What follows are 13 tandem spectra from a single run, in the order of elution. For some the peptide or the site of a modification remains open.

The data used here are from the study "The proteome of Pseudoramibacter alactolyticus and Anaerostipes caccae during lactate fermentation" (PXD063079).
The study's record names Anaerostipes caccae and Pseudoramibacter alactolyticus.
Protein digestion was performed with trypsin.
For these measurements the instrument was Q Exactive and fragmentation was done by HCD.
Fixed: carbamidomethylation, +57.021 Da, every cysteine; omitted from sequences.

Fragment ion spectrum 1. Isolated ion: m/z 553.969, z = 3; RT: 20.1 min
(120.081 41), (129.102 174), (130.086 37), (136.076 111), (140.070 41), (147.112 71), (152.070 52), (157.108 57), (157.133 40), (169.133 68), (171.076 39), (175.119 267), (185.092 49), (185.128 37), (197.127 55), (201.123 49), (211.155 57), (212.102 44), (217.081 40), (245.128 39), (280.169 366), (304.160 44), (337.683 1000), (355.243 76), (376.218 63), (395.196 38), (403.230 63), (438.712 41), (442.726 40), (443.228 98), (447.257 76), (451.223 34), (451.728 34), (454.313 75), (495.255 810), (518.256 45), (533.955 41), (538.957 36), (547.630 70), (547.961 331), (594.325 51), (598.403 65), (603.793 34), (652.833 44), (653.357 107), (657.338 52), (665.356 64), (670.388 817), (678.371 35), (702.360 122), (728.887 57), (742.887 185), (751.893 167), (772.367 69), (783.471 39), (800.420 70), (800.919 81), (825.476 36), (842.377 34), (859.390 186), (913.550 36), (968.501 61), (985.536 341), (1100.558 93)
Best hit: RVVVTDISDDRVER via the M+1 peak
Conf.: near certain
Annotation:
- 337.683: y5++
- 670.388: b6
- 495.255: y8++
- 280.169: y4++
- 985.536: b9
- 547.961: p-NH3+++
- 175.119: y1
- 859.390: y7-NH3
- 742.887: b13++
- 751.893: y13++
- 702.360: y12++
- 653.357: b6-NH3
- 1100.558: b10
- 355.243: b3
- 454.313: b4
- 547.630: p-H2O+++
- 403.230: y3
- 968.501: b9-NH3
- 157.108: y1-H2O
- 657.338: y5-NH3
- 201.123: VT internal
- 304.160: y2
- 120.081: b2-NH3++
- 438.712: y7++
- 217.081: TD internal
- 783.471: b7
- 395.196: y6++
- 678.371: b12++

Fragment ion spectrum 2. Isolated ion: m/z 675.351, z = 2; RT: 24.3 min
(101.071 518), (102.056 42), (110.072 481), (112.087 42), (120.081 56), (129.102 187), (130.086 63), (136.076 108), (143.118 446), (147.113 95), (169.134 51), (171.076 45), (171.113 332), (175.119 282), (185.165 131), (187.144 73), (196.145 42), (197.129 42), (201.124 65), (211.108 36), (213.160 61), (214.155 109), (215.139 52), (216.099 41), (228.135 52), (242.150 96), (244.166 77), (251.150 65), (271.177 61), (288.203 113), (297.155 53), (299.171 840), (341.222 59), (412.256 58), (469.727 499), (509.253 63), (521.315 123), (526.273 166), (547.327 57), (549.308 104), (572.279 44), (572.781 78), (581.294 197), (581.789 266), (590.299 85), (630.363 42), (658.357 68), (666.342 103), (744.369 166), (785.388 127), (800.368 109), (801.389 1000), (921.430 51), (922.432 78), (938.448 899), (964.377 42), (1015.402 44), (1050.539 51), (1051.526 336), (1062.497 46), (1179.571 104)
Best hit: unknown

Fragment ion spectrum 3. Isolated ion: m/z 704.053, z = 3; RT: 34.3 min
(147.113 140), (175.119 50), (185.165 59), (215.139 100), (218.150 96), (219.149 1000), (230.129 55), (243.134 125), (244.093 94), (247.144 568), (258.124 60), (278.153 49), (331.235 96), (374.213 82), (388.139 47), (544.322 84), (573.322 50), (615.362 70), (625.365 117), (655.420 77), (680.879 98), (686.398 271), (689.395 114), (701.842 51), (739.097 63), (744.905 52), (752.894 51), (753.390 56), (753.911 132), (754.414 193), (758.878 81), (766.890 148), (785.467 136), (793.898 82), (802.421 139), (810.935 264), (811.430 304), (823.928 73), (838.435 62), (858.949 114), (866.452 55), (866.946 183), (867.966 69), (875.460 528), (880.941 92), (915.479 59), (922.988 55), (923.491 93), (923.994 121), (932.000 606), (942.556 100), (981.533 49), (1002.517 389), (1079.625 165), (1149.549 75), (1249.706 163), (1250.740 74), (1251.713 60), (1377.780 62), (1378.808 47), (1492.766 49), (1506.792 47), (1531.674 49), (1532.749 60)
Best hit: FVIENEQGLHMRPAGVLAK via the M+1 peak
Conf.: near certain
Annotation:
- 219.149: a2
- 932.000: y17++
- 247.144: b2
- 875.460: y16++
- 811.430: y15++ isotope
- 810.935: y15++
- 754.414: y14++ isotope
- 866.946: y16-NH3++
- 1079.625: y10
- 1249.706: y12
- 147.113: y1
- 802.421: y15-NH3++
- 753.911: y14++
- 243.134: IE internal
- 923.994: y17-NH3++ isotope
- 625.365: y12++
- 689.395: y13++
- 215.139: IE-CO internal
- 942.556: y9
- 680.879: y13-NH3++
- 331.235: y3
- 218.150: y2
- 244.093: EN internal
- 923.491: y17-NH3++
- 880.941: b16-H2O++
- 655.420: y7
- 1377.780: y13
- 866.452: y16-H2O++
- 922.988: y17-H2O++
- 744.905: y14-H2O++
- 981.533: y18++

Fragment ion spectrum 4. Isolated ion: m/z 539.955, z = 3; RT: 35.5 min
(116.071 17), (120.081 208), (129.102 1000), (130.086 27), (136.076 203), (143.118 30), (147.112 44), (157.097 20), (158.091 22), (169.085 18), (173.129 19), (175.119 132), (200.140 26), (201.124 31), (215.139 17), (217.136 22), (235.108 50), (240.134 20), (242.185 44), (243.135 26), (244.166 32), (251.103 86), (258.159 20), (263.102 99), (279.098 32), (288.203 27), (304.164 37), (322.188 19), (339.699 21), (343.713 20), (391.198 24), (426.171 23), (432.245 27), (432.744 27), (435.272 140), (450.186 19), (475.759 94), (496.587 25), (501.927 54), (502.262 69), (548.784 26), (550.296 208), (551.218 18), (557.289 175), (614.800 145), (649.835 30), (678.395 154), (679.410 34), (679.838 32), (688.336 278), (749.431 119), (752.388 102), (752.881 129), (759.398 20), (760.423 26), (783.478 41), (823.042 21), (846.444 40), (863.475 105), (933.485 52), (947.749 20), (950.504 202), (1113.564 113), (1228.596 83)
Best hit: IKFDYSNAKDFIR via the M+1 peak
Conf.: near certain
Annotation:
- 688.336: y11++
- 120.081: imm(F)
- 550.296: y4
- 136.076: imm(Y)
- 950.504: y8
- 557.289: y9++
- 678.395: y5
- 614.800: y10++
- 435.272: y3
- 175.119: y1
- 749.431: y6
- 1113.564: y9
- 863.475: y7
- 752.388: y12++
- 263.102: FD internal
- 475.759: y8++
- 251.103: YS internal
- 1228.596: y10
- 502.262: y12+++ isotope
- 501.927: y12+++
- 933.485: y8-NH3
- 235.108: FD-CO internal
- 242.185: b2
- 846.444: y7-NH3
- 279.098: DY internal
- 432.744: y7++ isotope
- 432.245: y7++
- 288.203: y2
- 200.140: AK internal
- 391.198: KFD internal
- 158.091: y1-NH3
- 339.699: y5++

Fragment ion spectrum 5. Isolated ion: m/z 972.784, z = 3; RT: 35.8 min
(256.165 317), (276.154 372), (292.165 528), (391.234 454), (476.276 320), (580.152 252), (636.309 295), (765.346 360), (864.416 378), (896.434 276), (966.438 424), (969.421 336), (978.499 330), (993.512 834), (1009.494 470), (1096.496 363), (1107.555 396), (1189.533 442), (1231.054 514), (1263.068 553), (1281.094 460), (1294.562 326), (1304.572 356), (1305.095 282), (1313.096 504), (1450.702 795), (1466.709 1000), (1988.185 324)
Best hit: YKVM[Oxidation]NAPERMEEEQGEIVECSIEK via the M+2 peak
Conf.: very likely
Annotation:
- 292.165: b2
- 391.234: b3
- 966.438: p-NH3+++
- 864.416: y7
- 276.154: y2
- 1096.496: y18++
- 765.346: y6
- 969.421: b16++
- 476.276: y4
- 636.309: y5

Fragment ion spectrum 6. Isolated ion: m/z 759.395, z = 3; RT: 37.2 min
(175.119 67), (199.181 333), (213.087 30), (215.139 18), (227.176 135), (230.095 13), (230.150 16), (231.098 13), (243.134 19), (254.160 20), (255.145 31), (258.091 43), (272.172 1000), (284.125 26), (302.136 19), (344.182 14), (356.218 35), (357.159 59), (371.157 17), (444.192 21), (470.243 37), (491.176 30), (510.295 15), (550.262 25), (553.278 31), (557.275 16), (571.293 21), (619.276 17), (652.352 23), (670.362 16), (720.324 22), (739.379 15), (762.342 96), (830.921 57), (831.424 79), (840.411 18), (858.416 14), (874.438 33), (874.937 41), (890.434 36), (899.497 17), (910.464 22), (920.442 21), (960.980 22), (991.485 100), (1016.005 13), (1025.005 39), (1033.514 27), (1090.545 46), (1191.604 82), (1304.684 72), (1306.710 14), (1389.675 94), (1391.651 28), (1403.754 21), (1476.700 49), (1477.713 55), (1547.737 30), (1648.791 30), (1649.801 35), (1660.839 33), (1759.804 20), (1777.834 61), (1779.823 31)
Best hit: LIETASPCVLTVTKPDYDPR via the M+1 peak
Conf.: near certain
Annotation:
- 272.172: y2
- 199.181: a2
- 227.176: b2
- 991.485: y8
- 762.342: y6
- 1191.604: y10
- 831.424: y14++ isotope
- 1304.684: y11
- 175.119: y1
- 357.159: PCV internal
- 830.921: y14++
- 1090.545: y9
- 258.091: PC internal
- 874.937: y15++ isotope
- 1025.005: y18++
- 470.243: PCVL internal
- 890.434: y7
- 356.218: b3
- 1660.839: y14
- 874.438: y15++
- 255.145: y2-NH3
- 491.176: PDYD internal
- 213.087: PD internal
- 284.125: ETA-H2O internal
- 550.262: y4
- 571.293: PCVLT internal
- 1403.754: y12
- 444.192: SPCV internal
- 254.160: y2-H2O
- 243.134: IE internal
- 302.136: ETA internal
- 215.139: LT internal
- 230.150: TK internal
- 670.362: PCVLTV internal
- 510.295: b5-H2O
- 344.182: IET internal
- 231.098: ET internal
- 1016.005: y18-H2O++
- 230.095: PC-CO internal

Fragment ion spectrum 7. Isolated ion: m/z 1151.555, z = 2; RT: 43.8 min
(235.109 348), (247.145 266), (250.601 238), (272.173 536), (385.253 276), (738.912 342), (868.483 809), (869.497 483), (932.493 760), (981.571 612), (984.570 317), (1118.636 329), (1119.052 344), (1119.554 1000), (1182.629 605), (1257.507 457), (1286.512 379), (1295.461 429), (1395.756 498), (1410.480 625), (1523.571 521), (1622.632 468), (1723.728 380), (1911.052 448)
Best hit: AYYESDINYHIGTM[Oxidation]IEIPR via the M+1 peak
Conf.: likely
Competing matches: AYYESDIN[Deamidated]YHIGTM[Oxidation]IEIPR - long shot
Annotation, taking the likeliest candidate:
- 1119.554: p-CH4SO++ isotope
- 932.493: y8
- 981.571: y9-CH4SO
- 1182.629: y10
- 272.173: y2
- 235.109: b2
- 1119.052: p-CH4SO++
- 1118.636: y10-CH4SO
- 385.253: y3

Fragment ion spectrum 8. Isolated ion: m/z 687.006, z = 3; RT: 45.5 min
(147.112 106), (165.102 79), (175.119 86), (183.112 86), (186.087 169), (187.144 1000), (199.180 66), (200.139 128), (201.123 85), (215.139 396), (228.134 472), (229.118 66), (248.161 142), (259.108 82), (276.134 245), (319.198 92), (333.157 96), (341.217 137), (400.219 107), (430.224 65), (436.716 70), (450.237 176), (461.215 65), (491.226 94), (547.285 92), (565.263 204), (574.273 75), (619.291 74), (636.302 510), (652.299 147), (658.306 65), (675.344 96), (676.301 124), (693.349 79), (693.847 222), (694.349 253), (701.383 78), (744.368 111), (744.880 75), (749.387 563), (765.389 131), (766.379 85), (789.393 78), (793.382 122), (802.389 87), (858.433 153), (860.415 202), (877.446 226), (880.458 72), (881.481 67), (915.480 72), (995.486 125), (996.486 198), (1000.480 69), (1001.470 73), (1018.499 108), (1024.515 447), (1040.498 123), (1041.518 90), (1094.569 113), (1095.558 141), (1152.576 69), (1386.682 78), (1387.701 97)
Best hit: TIGQFQNTQFQLADM[Oxidation]ATK via the M+1 peak
Conf.: near certain
Annotation:
- 187.144: a2
- 215.139: b2
- 652.299: y6
- 248.161: y2
- 765.389: y7
- 1040.498: y9
- 1018.499: b9
- 400.219: b4
- 147.112: y1
- 675.344: b6
- 333.157: GQF internal
- 491.226: FQNT internal
- 547.285: b5
- 319.198: y3
- 701.383: y7-CH4SO
- 789.393: b7
- 1001.470: b9-NH3
- 1000.480: b9-H2O
- 461.215: GQFQ internal

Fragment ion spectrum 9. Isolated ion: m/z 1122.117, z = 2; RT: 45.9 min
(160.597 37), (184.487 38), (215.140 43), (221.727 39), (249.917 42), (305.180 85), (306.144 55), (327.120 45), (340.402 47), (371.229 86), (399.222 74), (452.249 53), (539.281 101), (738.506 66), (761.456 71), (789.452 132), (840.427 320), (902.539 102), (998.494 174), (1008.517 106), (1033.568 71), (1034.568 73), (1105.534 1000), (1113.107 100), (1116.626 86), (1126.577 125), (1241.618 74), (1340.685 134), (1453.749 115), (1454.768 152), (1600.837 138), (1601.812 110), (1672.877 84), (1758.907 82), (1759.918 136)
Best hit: LKEISAFIVDKGTPGFSFGTK via the M+1 peak
Conf.: near certain
Annotation:
- 840.427: y8
- 998.494: y10
- 1600.837: y15
- 1759.918: y17 isotope
- 1340.685: y13
- 789.452: b7
- 1126.577: y11
- 1453.749: y14
- 902.539: b8
- 539.281: y5
- 1113.107: p-NH3++
- 371.229: b3
- 1116.626: b10
- 305.180: y3
- 1758.907: y17
- 1241.618: y12
- 761.456: a7
- 306.144: SAF internal
- 452.249: y4

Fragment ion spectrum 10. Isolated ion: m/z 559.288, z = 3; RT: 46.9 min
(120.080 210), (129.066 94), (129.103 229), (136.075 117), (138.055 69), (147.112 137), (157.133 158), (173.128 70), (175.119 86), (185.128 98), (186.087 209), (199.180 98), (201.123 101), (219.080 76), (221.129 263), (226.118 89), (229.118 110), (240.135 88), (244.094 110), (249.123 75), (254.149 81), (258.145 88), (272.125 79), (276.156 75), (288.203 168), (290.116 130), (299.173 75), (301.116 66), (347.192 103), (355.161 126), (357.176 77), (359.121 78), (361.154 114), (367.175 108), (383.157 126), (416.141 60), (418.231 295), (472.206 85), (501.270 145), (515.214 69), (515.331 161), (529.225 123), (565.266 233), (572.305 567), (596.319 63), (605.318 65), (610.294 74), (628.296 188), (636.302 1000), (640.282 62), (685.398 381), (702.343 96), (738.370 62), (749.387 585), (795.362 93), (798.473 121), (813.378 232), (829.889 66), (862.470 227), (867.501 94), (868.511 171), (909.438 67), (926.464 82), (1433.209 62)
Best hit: LDQDGVGQLIAM[Oxidation]AAEK via the M+1 peak
Conf.: near certain
Annotation:
- 636.302: y6
- 749.387: y7
- 572.305: y6-CH4SO
- 418.231: y4
- 565.266: y5
- 813.378: b8
- 129.103: y1-H2O
- 862.470: y8
- 186.087: GQ internal
- 628.296: b6
- 157.133: IA-CO internal
- 501.270: y5-CH4SO
- 147.112: y1
- 290.116: AM[Oxidation]A internal
- 529.225: b5
- 798.473: y8-CH4SO
- 361.154: AM[Oxidation]AA internal
- 244.094: DQ internal
- 229.118: b2
- 347.192: y3
- 201.123: a2
- 185.128: IA internal
- 795.362: b8-H2O
- 258.145: y2-H2O
- 472.206: b4
- 926.464: b9
- 272.125: DGV internal
- 359.121: DQD internal
- 357.176: b3
- 219.080: AM[Oxidation] internal
- 276.156: y2
- 299.173: GQL internal
- 909.438: b9-NH3
- 301.116: QDG internal
- 416.141: DQDG internal

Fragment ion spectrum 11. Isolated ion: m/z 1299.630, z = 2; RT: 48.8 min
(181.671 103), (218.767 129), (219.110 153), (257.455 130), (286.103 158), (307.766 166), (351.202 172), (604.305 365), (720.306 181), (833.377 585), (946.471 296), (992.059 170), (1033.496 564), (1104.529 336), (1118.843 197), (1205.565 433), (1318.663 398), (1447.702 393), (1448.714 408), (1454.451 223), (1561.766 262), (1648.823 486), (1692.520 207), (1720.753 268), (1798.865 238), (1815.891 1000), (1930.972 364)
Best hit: AFFSNTNPASLELTASINDNSNAAK via the M+1 peak
Conf.: likely
Annotation:
- 1815.891: y18
- 833.377: y8
- 1033.496: y10
- 1205.565: y12
- 1448.714: y14 isotope
- 1318.663: y13
- 1447.702: y14
- 604.305: y6
- 1104.529: y11
- 946.471: y9
- 1798.865: y18-NH3
- 219.110: b2

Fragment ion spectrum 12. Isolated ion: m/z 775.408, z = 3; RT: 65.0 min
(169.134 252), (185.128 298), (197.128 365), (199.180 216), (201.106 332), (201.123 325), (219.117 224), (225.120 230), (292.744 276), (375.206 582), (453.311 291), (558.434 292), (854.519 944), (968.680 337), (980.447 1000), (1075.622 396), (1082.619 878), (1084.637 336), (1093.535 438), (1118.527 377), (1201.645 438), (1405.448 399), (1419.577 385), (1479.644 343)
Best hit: AAHLPGMCAALFPMPVIGIPMK via the M+2 peak
Conf.: toss-up
Annotation:
- 980.447: b10
- 854.519: y8
- 1082.619: y10
- 375.206: y3
- 1093.535: b11

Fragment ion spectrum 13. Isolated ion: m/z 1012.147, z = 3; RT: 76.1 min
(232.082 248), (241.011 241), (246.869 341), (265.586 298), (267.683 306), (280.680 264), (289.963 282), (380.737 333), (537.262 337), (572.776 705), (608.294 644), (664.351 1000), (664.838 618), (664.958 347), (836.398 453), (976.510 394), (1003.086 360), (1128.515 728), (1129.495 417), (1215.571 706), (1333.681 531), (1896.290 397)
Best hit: TPVSETDTEIAALYLDSVYEGDPFAAMK via the M+1 peak
Conf.: toss-up
Annotation:
- 664.351: y6
- 1128.515: y10
- 1215.571: b12
- 836.398: y8